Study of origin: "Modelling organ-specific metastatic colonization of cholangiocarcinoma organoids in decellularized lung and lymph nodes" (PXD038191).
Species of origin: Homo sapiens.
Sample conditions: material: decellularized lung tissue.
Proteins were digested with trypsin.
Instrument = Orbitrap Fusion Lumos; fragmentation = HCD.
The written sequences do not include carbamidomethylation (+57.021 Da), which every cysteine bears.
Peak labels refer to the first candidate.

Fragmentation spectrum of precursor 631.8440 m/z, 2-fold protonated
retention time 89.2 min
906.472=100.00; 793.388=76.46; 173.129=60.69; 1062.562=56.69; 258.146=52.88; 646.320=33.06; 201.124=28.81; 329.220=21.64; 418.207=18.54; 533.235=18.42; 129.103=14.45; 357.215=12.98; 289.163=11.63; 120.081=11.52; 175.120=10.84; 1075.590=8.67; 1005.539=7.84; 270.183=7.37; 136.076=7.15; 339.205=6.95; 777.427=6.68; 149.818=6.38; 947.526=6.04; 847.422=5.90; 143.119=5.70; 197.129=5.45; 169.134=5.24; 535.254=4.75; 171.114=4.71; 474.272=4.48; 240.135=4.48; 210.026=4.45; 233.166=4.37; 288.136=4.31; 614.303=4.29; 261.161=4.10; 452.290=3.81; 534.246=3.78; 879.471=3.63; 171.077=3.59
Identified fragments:
175.120,y1
289.163,y2
418.207,y3
533.235,y4
646.320,y5
793.388,y6
906.472,y7
1005.539,y8
1062.562,y9
201.124,b2
258.146,b3
357.215,b4
240.135,b3-H2O
339.205,b4-H2O
452.290,b5-H2O
173.129,a2
329.220,a4
143.119,LG-CO internal
171.114,LG internal
233.166,LF-CO internal
261.161,LF internal
270.183,LGV internal
120.081,imm(F)
Match: SLGVLFLDENR
Confidence: confident, 99%
Modified residues: none
Elemental formula: C56H91N15O18
Intensity explained: 85%
Cleavages seen: 9 of 10
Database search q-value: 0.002
Precursor neutral mass: 1261.673 Da
Order not shown by the fragments: S1-L2